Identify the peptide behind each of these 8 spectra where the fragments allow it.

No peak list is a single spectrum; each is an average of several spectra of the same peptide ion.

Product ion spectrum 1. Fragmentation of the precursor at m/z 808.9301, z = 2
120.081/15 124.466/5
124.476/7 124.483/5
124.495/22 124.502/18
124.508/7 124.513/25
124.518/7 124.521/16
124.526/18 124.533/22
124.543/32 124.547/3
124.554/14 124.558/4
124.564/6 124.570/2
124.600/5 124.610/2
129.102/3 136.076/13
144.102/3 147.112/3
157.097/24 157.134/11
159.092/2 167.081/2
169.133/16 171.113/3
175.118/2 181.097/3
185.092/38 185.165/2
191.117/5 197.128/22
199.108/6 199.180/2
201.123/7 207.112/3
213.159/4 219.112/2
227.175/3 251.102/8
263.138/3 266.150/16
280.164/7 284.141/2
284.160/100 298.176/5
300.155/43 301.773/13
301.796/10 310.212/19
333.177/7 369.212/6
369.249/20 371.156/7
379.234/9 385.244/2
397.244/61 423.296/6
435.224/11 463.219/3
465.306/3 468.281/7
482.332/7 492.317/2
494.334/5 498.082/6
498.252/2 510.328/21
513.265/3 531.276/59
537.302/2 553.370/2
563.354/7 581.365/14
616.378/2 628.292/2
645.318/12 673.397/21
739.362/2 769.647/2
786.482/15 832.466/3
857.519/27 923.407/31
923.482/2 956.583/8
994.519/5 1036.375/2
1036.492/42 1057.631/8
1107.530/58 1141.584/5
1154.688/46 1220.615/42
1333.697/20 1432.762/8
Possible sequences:
#1 SPVLLALDYNPTGD[+14.0157]K, probability 95%
Peak assignments: 129.10 y1-H2O; 136.08 immonium Y; 147.11 y1; 157.10 a2; 167.08 b2-H2O; 169.13 int PV-CO; 171.11 int PT-CO; 181.10 int PT-H2O; 185.09 b2; 185.17 int VL-CO; 197.13 int PV; 199.11 int PT; 199.18 int LL-CO; 213.16 int VL; 227.18 int LL; 266.15 b3-H2O; 284.16 b3; 300.16 int ALD; 310.21 int PVL; 333.18 y3; 369.25 a4; 379.23 b4-H2O; 397.24 b4; 423.30 int PVLL; 463.22 int ALDY; 482.33 a5; 492.32 b5-H2O; 494.33 int PVLLA; 510.33 b5; 513.27 y5-H2O; 531.28 y5; 553.37 a6; 563.35 b6-H2O; 581.37 b6; 628.29 y6-NH3; 645.32 y6; 923.41 y8; 1036.49 y9; 1107.53 y10; 1220.62 y11; 1333.70 y12; 1432.76 y13

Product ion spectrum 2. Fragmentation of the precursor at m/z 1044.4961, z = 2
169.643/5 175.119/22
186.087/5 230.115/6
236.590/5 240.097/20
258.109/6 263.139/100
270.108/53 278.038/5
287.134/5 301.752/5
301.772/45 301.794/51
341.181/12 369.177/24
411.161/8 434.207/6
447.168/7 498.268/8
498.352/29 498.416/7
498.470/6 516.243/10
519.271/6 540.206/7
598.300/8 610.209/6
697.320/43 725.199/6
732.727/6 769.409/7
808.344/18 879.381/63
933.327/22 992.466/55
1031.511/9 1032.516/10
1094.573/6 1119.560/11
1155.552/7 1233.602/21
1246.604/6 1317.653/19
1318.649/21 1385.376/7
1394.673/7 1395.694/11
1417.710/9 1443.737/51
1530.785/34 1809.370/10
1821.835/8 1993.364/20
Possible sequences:
#1 EQGNESPLNI[+14.0157]IAC[+57.0215]ENMVR, probability 99%
Peak assignments: 175.12 y1; 230.12 a2; 240.10 b2-H2O; 258.11 b2; 287.13 a3; 411.16 b4-H2O; 519.27 y4; 540.21 b5-H2O; 808.34 y6; 879.38 y7; 992.47 y8; 1119.56 y9; 1233.60 y10; 1443.74 y12; 1530.79 y13

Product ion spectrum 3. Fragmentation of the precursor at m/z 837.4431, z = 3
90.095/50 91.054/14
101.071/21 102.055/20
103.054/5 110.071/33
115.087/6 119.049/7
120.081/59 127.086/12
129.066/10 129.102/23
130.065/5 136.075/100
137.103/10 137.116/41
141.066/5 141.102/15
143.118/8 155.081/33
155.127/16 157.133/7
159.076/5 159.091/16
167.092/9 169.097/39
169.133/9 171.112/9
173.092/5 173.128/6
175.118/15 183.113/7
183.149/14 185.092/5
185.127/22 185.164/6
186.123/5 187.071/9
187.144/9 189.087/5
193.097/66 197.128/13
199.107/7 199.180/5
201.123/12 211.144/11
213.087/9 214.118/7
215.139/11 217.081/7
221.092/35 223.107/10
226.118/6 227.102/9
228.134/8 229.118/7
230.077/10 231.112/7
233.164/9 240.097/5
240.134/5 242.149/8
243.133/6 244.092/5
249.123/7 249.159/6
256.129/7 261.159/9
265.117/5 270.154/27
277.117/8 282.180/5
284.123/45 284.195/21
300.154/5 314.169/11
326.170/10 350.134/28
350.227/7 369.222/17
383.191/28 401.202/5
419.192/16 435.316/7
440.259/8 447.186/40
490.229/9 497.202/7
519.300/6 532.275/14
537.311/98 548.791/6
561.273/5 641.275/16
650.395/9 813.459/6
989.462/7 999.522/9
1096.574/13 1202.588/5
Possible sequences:
#1 GYEFINDIK[+8.0142]GGVIPGEYIPAVDK[+8.0142], probability 99%
Peak assignments: 102.06 immonium E; 120.08 immonium F; 136.08 immonium Y; 137.12 y1-H2O; 155.13 y1; 193.10 a2; 214.12 int GGV; 221.09 b2; 270.15 y2; 282.18 int IPA; 284.12 int PGE; 350.13 b3; 350.23 int K[+8.0142]GGV; 369.22 y3; 383.19 int PAVD; 440.26 y4; 447.19 int PGEY; 490.23 int FIND; 497.20 b4; 519.30 y5-H2O; 537.31 y5; 548.79 y10²⁺; 650.40 y6; 813.46 y7; 999.52 y9; 1096.57 y10; 1202.59 b11

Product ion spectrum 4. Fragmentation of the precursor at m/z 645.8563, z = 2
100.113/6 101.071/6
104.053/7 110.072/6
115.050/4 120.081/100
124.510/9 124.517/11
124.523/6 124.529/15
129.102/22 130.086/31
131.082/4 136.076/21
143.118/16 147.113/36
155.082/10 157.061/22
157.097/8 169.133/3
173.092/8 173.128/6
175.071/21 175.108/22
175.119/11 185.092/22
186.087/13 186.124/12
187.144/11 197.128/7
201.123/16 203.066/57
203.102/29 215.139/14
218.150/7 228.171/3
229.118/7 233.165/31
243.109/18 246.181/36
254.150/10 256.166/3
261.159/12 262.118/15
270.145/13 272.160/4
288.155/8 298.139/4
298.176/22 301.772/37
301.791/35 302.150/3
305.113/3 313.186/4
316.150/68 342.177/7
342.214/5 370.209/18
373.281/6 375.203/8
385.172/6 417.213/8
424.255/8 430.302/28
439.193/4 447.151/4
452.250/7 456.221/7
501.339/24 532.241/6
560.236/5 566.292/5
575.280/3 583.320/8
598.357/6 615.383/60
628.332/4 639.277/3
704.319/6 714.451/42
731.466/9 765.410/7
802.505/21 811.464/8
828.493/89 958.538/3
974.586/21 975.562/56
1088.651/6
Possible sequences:
#1 SDLFNVNAGI[+14.0157]VK, probability 99%
Peak assignments: 120.08 immonium F; 129.10 y1-H2O; 130.09 y1-NH3; 147.11 y1; 175.07 a2; 186.09 int NA; 201.12 int DL-CO; 203.07 b2; 228.17 y2-H2O; 229.12 int DL; 233.17 int LF-CO; 243.11 int NAG; 246.18 y2; 256.17 int AGI[+14.0157]; 261.16 int LF; 262.12 int FN; 288.16 a3; 298.14 b3-H2O; 316.15 b3; 342.18 int VNAG; 370.21 int NAGI[+14.0157]; 373.28 y3; 375.20 int LFN; 430.30 y4; 501.34 y5; 560.24 b5-NH3; 598.36 y6-NH3; 615.38 y6; 714.45 y7; 811.46 y8-NH3; 828.49 y8; 958.54 y9-NH3; 975.56 y9; 1088.65 y10

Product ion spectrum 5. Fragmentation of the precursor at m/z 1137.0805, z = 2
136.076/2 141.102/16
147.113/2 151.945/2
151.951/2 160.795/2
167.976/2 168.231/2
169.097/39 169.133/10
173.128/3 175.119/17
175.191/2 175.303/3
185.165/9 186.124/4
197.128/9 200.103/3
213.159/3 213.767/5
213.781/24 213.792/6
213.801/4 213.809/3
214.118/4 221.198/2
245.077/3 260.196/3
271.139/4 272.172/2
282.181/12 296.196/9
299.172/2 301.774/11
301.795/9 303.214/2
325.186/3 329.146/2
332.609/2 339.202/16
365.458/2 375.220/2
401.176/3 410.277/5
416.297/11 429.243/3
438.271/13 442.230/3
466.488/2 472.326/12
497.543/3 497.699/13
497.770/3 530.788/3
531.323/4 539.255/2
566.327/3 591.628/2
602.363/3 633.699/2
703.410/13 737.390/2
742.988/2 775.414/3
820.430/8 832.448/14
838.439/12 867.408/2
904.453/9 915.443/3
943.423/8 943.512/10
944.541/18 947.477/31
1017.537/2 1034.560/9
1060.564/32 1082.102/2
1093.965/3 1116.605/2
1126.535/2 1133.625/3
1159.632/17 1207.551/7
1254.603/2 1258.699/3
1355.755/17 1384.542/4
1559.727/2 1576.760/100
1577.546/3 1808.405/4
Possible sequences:
#1 PAIGVGAGNT[+79.9663]PVVIDETADIKR, probability 99%
Peak assignments: 141.10 a2; 169.10 b2; 175.12 y1; 214.12 int GVG; 282.18 b3; 296.20 int PVV; 303.21 y2; 339.20 b4; 410.28 a5; 416.30 y3; 438.27 b5; 531.32 y4; 566.33 b7; 602.36 y5; 703.41 y6; 737.39 b9; 820.43 b10-H3PO4; 832.45 y7; 947.48 y8; 1060.56 y9; 1159.63 y10; 1258.70 y11; 1355.76 y12

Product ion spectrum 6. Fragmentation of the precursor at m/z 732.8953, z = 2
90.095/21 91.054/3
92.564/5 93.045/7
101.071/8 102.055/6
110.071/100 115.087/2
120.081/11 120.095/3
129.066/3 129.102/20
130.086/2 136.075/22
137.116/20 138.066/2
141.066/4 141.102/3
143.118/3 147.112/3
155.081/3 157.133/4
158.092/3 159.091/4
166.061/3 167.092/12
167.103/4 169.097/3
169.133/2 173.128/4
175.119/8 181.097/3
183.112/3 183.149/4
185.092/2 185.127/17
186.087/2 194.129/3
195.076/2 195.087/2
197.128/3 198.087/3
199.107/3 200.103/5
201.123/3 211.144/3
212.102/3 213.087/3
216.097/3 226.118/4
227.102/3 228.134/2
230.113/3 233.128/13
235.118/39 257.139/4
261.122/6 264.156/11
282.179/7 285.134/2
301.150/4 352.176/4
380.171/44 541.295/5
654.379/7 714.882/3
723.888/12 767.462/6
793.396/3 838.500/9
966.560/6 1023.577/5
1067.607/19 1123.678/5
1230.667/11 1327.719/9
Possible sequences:
#1 HPYTQALLSATPR[+10.0083], probability 99%
Peak assignments: 101.07 immonium Q; 110.07 immonium H; 136.08 immonium Y; 173.13 int LS-CO; 181.10 int TP-H2O; 183.11 int LS-H2O; 185.13 y1; 199.11 int TP; 200.10 int QA; 201.12 int LS; 212.10 int TQ-H2O; 230.11 int TQ; 233.13 int PY-CO; 235.12 b2; 261.12 int PY; 282.18 y2; 301.15 int TQA; 380.17 b3-H2O; 541.30 y5; 654.38 y6; 723.89 precursor-H2O²⁺; 767.46 y7; 793.40 b7-H2O; 838.50 y8; 966.56 y9; 1067.61 y10; 1230.67 y11; 1327.72 y12

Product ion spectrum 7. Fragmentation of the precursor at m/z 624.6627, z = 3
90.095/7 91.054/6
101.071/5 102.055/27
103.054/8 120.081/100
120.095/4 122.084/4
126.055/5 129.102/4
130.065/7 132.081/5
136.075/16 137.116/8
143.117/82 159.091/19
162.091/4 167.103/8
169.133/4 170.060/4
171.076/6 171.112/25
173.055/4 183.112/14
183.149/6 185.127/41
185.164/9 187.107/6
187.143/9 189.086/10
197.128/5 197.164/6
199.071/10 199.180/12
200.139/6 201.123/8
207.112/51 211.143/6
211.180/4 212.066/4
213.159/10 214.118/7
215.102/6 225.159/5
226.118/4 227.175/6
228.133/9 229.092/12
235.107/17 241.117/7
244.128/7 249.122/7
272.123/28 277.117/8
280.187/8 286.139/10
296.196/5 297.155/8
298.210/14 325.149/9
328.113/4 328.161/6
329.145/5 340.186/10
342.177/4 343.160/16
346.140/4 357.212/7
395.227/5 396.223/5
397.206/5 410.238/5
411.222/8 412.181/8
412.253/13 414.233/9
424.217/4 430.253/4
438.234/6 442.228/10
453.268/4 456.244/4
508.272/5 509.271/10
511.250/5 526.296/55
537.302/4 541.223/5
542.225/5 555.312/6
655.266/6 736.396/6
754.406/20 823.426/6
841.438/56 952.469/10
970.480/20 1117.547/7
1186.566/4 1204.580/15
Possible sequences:
#1 GLGDVLISFESEVNNIR[+10.0083], probability 99%
Peak assignments: 102.06 immonium E; 120.08 immonium F; 143.12 a2; 171.11 b2; 173.06 int GD; 183.11 int IS-H2O; 185.13 y1; 185.16 int VL-CO; 187.11 int DV-CO; 199.18 int LI-CO; 200.14 a3; 201.12 int IS; 207.11 int SF-CO; 213.16 int VL; 214.12 int VN; 215.10 int DV; 227.18 int LI; 228.13 b3; 229.09 int NN; 235.11 int SF; 249.12 int FE-CO; 272.12 int GDV; 277.12 int FE; 286.14 int LGD; 298.21 y2; 325.15 b4-H2O; 328.16 int VNN; 342.18 int NNI; 343.16 b4; 395.23 y3-NH3; 412.25 y3; 414.23 a5; 424.22 b5-H2O; 442.23 b5; 509.27 y4-NH3; 526.30 y4; 537.30 b6-H2O; 555.31 b6; 736.40 y6-H2O; 754.41 y6; 823.43 y7-H2O; 841.44 y7; 952.47 y8-H2O; 970.48 y8; 1117.55 y9; 1186.57 y10-H2O; 1204.58 y10

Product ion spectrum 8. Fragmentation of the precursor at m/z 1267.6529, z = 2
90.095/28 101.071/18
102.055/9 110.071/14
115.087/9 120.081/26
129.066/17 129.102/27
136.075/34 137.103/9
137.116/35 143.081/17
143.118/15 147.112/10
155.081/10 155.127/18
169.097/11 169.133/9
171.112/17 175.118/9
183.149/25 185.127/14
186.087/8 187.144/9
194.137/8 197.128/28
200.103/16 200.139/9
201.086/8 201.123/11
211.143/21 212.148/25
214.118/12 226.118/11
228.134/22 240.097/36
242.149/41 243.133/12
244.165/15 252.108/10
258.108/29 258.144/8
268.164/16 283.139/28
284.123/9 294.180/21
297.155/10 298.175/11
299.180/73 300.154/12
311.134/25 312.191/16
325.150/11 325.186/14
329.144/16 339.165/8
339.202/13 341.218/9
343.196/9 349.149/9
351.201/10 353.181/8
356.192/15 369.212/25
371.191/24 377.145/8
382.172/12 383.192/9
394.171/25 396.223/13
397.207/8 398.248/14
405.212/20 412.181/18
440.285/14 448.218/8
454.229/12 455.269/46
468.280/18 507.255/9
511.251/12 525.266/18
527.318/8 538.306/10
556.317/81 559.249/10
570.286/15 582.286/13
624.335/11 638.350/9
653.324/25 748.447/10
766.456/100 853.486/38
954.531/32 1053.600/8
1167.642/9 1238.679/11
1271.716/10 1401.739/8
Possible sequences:
#1 AAVEQATINLQYAN[+0.9840]VTSPITGVSGK[+0.9840], probability 25%
#2 AAVEQATINLQ[+0.9840]YANVTSPITGVSGK[+0.9840], probability 20%
#3 AAVEQATIN[+0.9840]LQYANVTSPITGVSGK[+0.9840], probability 15%
#4 none of these, probability 40%
Peak assignments for the first candidate: 101.07 immonium Q; 102.06 immonium E; 115.09 a2; 136.08 immonium Y; 143.08 b2; 242.15 b3; 343.20 a4; 353.18 b4-H2O; 371.19 b4; 570.29 b6; 653.32 b7-H2O

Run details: Sample organism: Escherichia coli. Peptide fragmentation: HCD.